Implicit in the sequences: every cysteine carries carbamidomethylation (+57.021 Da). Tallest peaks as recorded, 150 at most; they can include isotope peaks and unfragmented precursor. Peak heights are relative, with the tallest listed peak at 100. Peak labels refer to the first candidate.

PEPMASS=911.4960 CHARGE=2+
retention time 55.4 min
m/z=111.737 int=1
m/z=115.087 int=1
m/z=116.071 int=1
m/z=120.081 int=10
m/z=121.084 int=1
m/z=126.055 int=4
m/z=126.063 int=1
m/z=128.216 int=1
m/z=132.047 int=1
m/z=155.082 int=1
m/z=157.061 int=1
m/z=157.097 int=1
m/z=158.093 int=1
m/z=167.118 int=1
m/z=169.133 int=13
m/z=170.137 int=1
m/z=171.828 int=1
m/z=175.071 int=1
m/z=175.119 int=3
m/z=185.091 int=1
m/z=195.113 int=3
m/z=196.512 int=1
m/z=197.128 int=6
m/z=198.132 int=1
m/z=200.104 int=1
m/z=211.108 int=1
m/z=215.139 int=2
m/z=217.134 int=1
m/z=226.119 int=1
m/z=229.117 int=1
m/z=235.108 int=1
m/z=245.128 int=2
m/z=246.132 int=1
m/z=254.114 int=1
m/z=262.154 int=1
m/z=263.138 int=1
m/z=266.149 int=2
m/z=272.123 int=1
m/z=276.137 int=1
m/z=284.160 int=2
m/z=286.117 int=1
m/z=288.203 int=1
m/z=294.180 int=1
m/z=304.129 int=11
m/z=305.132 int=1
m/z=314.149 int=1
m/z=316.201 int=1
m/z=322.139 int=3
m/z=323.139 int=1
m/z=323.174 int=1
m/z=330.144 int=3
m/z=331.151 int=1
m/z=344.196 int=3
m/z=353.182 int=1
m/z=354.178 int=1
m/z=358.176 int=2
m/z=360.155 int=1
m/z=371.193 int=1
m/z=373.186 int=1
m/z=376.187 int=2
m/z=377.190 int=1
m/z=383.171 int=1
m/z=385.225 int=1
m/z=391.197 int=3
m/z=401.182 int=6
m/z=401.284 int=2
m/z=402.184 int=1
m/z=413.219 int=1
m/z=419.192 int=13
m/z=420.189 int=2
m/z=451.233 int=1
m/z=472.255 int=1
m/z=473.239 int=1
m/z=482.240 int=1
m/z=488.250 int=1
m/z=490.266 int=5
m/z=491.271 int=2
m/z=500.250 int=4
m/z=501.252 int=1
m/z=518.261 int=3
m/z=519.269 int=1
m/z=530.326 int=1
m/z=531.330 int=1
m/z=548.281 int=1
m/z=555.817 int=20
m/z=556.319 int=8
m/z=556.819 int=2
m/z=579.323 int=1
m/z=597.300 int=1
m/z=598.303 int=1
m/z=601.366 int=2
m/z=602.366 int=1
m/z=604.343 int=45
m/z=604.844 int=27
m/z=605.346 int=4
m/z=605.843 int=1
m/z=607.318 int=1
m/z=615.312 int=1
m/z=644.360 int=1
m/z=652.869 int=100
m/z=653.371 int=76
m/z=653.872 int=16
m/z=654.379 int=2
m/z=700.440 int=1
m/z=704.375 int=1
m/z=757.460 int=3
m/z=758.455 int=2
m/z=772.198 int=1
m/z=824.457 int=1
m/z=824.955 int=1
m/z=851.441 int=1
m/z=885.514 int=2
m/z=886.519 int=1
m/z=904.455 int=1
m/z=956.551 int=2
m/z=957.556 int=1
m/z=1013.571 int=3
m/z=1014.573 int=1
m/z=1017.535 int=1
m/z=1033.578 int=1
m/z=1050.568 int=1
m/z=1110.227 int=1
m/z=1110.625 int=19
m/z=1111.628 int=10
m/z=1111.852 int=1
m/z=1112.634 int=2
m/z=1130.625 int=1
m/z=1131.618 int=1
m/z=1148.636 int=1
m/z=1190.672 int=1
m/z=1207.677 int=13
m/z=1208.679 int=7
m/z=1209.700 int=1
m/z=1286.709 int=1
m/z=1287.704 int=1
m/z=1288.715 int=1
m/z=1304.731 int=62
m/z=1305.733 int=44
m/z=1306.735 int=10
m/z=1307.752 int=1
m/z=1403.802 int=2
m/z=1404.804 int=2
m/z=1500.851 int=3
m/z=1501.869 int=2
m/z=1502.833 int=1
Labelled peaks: 175.119: y1 +R, 288.203: y2 +L, 401.284: y3 +L, 530.326: y4 +E, 601.366: y5 +A, 700.440: y6 +V, 757.460: y7 +G, 885.514: y8 +Q, 956.551: y9 +A, 1013.571: y10 +G, 1110.625: y11 +P, 555.817: y11^2+, 1207.677: y12 +P, 604.343: y12^2+, 1304.731: y13 +P, 652.869: y13^2+, 1403.802: y14 +V, 1500.851: y15 +P, 824.457: y16^2+ +F, 175.071: b2 +SS, 322.139: b3 +F, 419.192: b4 +P, 518.261: b5 +V, 615.312: b6 +P, 158.093: y1-NH3, 1286.709: y13-H2O, 1287.704: y13-NH3, 644.360: y13-NH3^2+, 157.061: b2-H2O, 304.129: b3-H2O, 401.182: b4-H2O, 500.250: b5-H2O, 597.300: b6-H2O, 391.197: a4, 490.266: a5, 155.082: PG internal, 157.097: GV internal, 167.118: PP-CO internal, 169.133: PV-CO internal, 195.113: PP internal, 197.128: PV internal, 200.104: AQ internal, 217.134: FP-CO internal, 226.119: PGA internal, 235.108: SF internal, 245.128: FP internal, 294.180: PVP internal, 344.196: FPV internal, 354.178: PGAQ internal, 548.281: PPPGAQ internal, 120.081: immonium F, 121.084: immonium F isotope, 170.137: PV-CO internal isotope, 198.132: PV internal isotope, 246.132: FP internal isotope, 305.132: b3-H2O isotope, 323.139: b3 isotope, 402.184: b4-H2O isotope, 491.271: a5 isotope, 501.252: b5-H2O isotope, 519.269: b5 isotope, 556.319: y11^2+ isotope, 556.819: y11^2+ 2nd isotope, 598.303: b6-H2O isotope, 602.366: y5 isotope, 604.844: y12^2+ isotope, 605.346: y12^2+ 2nd isotope, 605.843: y12^2+ 3rd isotope, 653.371: y13^2+ isotope, 653.872: y13^2+ 2nd isotope, 654.379: y13^2+ 3rd isotope, 824.955: y16^2+ isotope, 886.519: y8 isotope, 957.556: y9 isotope, 1014.573: y10 isotope, 1111.628: y11 isotope, 1112.634: y11 2nd isotope, 1208.679: y12 isotope, 1288.715: y13-NH3 isotope, 1305.733: y13 isotope, 1306.735: y13 2nd isotope, 1404.804: y14 isotope
Suggested sequence: SSFPVPPPGAQGVAELLR
How sure: very high, 99%
Molecular formula: C83H132N22O24 | Calculated monoisotopic mass: 1820.9785 Da | Precursor error: -0.6 ppm | Share of listed intensity explained: 92% | Source protein: Malonyl-CoA-acyl carrier protein transacylase, mitochondrial (MCAT, Q8IVS2) | Location: 23-40 | Protein's organism: Homo sapiens | Measured neutral mass: 1820.977 Da

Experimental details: Derived from Homo sapiens. For these spectra the fragmentation method was HCD.